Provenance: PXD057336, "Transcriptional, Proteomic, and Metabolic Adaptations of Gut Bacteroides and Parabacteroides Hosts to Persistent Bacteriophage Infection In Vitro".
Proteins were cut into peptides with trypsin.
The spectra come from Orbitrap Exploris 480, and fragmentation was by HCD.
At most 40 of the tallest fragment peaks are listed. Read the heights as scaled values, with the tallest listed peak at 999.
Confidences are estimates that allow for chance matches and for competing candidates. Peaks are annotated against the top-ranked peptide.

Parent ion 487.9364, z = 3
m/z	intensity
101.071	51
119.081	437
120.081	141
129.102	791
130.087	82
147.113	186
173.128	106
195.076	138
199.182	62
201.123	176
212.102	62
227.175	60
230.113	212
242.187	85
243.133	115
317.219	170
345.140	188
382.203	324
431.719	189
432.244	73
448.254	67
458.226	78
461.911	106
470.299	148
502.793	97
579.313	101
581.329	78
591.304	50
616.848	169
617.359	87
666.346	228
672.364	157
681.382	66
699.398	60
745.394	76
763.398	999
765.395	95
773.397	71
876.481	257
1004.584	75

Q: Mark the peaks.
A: 101.071 -> imm Q | 120.081 -> imm F | 129.102 -> y1-H2O | 130.087 -> y1-NH3 | 147.113 -> y1 | 212.102 -> b2-H2O | 230.113 -> b2 | 242.187 -> y2-H2O | 317.219 -> y3 | 345.140 -> b3 | 382.203 -> y7(2+) | 432.244 -> y4 | 458.226 -> b4 | 470.299 -> int DIKL | 502.793 -> y9(2+) | 579.313 -> y5 | 616.848 -> y11(2+) | 666.346 -> y6 | 672.364 -> y12-NH3(2+) | 699.398 -> b6 | 745.394 -> y7-H2O | 763.398 -> y7 | 876.481 -> y8 | 1004.584 -> y9

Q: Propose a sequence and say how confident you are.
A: {"TQDIKLPSFDGLK": "99%"}

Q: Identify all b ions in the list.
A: b2, b3, b4 and b6.

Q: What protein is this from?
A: Cell surface protein (BILFYP9_03248, A0A6N2WDJ3, Bacteroides intestinalis), residues 243 to 255 (other genes whose proteins hold it: 6).

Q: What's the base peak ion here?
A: The peak at m/z 763.398 comes from y7, that is, the last 7 residues (PSFDGLK), charge 1+.

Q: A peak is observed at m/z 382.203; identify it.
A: At m/z 382.203 the ion is y7(2+), which denotes the last 7 residues (PSFDGLK), charge 2+.